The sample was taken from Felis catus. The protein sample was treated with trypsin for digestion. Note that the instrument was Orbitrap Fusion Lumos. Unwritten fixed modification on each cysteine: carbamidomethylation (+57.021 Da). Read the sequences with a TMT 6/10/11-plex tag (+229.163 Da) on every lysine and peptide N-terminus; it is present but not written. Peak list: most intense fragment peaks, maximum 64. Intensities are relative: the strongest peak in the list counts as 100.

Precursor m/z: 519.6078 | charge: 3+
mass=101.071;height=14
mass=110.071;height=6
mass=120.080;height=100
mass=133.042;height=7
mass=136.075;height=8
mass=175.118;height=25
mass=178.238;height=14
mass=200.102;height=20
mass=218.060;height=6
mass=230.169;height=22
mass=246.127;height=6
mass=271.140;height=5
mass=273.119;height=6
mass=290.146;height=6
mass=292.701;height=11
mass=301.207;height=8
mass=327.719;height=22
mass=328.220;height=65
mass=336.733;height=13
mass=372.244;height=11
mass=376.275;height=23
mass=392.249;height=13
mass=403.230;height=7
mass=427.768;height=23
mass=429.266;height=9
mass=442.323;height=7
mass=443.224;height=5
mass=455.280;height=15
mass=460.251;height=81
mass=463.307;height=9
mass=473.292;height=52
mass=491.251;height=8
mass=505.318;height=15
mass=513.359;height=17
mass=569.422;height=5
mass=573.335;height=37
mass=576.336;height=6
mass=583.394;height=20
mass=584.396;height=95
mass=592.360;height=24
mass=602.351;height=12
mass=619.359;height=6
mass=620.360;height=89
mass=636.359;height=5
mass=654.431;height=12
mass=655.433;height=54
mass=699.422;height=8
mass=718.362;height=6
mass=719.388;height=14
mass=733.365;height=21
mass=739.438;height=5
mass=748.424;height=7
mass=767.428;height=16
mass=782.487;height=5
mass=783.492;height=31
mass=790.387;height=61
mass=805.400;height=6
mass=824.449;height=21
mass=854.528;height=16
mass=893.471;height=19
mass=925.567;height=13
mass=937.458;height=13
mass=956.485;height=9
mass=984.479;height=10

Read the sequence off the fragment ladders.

Precursor (3+) at m/z 519.6078: neutral mass 1555.802 Da.

From a start of water plus a proton (19.018), the y ions read from the C-terminal end:
y1 175.118: +156.100 = R
y2 290.146: +115.028 = D
y3 403.230: +113.084 = L/I
y4 460.251: +57.021 = G
y5 573.335: +113.084 = L/I
y6 733.365: +160.030 = C(+57.02)
y7 790.387: +57.022 = G
y8 937.458: +147.071 = F
Beyond the last y ion, up to the whole peptide (MH+): 619.35 = an unassigned stretch

b series, N-terminal residue first, counted from a proton (1.007):
b1 301.207: +300.200 = A with the terminal +229.16
b2 372.244: +71.037 = A
b3 473.292: +101.048 = T
b4 620.360: +147.068 = F
b5 767.428: +147.068 = F
b6 824.449: +57.021 = G
b7 984.479: +160.030 = C(+57.02)

With a calculated mass of 1555.802 Da, AATFFGCIGIDR is the matched peptide. These steps cannot tell L from I.

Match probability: 0.99
Assigned peaks: [(120.08, "imm. F"), (133.04, "imm. C(cam)"), (175.12, "y1"), (218.06, "GC internal"), (230.17, "cleaved tag"), (273.12, "y2-NH3"), (290.15, "y2"), (301.21, "b1"), (372.24, "b2"), (403.23, "y3"), (443.22, "y4-NH3"), (455.28, "b3-H2O"), (460.25, "y4"), (473.29, "b3"), (573.34, "y5"), (602.35, "b4-H2O"), (620.36, "b4"), (733.37, "y6"), (739.44, "a5"), (767.43, "b5"), (790.39, "y7"), (824.45, "b6"), (937.46, "y8"), (956.49, "a7"), (984.48, "b7")]